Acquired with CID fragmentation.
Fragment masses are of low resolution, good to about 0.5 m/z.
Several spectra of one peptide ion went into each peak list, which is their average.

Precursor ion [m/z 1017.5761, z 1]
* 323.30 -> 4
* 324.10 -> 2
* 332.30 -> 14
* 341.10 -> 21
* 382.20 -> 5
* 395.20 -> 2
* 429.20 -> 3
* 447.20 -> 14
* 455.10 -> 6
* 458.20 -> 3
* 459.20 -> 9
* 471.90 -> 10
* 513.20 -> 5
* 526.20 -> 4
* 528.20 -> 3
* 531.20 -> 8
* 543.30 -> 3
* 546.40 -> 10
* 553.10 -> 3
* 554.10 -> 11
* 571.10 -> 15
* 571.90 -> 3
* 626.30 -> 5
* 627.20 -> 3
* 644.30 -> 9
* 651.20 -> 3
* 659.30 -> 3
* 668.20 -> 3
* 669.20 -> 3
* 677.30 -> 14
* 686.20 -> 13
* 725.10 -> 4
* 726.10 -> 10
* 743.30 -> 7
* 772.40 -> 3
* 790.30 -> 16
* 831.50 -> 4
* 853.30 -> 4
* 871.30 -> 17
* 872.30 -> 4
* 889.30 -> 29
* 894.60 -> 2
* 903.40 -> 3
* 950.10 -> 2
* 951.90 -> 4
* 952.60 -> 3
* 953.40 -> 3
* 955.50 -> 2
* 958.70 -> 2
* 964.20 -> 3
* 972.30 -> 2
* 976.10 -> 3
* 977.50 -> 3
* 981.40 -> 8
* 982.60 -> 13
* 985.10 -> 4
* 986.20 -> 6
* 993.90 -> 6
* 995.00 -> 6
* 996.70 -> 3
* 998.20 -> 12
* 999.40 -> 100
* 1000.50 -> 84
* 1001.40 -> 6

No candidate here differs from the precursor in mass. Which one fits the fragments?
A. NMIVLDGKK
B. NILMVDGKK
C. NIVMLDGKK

Answer: B
Matched b and y ion counts: 10 for A, 12 for B and 9 for C.

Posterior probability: 99%
Peaks accounted for: 999.40 [precursor-18] | 341.10 [b3] | 871.30 [b8] | 790.30 [y7] | 571.10 [b5] | 332.30 [y3] | 447.20 [y4] | 677.30 [y6] | 686.20 [b6] | 546.40 [y5] | 872.30 [b8 isotope] | 571.90 [b5 isotope]